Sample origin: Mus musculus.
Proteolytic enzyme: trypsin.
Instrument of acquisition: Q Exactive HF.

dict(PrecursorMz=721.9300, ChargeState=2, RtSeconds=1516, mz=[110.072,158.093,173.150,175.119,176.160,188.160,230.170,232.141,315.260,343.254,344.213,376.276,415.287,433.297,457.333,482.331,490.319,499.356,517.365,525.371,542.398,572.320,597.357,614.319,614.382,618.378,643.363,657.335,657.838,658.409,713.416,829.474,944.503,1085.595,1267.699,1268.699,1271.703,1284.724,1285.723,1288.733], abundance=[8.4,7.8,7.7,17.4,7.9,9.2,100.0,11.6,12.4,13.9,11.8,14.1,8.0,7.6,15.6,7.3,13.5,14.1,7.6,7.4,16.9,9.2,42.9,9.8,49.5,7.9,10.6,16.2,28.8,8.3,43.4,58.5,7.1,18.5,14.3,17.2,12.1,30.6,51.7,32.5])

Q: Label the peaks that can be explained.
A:
ion	m/z
y1 +K[TMT6plex]	376.28
y2 +G	433.30
y3 +G	490.32
y4 +Q	618.38
y6 +PN	829.47
y7 +D	944.50
b1 +[TMT6plex]-I	343.25
b2 +R	499.36
b3 +D	614.38
y2-H2O	415.29
b2-NH3	482.33
b3-NH3	597.36
a1	315.26
p-NH3²⁺	713.42
tag ion	230.17

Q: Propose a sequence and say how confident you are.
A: [TMT6plex]-IRDPNQGGK[TMT6plex] 0.99

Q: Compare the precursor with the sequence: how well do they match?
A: The calculated m/z is 721.9276, so the error is +3.3 ppm.